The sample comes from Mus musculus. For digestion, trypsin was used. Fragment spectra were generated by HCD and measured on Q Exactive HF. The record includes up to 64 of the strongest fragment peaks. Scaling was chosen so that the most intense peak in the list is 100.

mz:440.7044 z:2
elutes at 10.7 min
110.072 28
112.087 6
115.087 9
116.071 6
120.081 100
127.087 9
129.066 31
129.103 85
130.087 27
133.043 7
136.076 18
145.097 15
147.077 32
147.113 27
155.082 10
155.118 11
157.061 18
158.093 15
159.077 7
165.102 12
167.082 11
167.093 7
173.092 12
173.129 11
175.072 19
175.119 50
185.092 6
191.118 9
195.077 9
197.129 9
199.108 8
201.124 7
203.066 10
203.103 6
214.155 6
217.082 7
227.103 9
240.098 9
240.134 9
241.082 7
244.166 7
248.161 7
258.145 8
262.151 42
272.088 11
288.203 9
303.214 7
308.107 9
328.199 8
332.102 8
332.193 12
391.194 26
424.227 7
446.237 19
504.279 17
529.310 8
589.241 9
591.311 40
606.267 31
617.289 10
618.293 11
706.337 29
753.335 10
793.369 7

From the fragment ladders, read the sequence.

Neutral mass 879.394 Da (precursor m/z 440.7044, 2+).

The y series is read from the C-terminus and starts from water plus a proton (19.018):
y1 175.119: +156.101 = R
y2 262.151: +87.032 = S
y3 391.194: +129.043 = E
y4 504.279: +113.085 = L/I
y5 591.311: +87.032 = S
y6 706.337: +115.026 = D
y7 793.369: +87.032 = S
Gap between the last y ion and the whole peptide (MH+): 87.03 = S

The matched sequence, SSDSLESR, has a theoretical mass of 879.393 Da. The ladders do not distinguish L from I.

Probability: 0.99
Fragment annotation: 112.087 = immonium R-NH3, 147.077 = a2, 157.061 = b2-H2O, 158.093 = y1-NH3, 175.072 = b2, 175.119 = y1, 262.151 = y2, 272.088 = b3-H2O, 391.194 = y3, 504.279 = y4, 591.311 = y5, 706.337 = y6, 793.369 = y7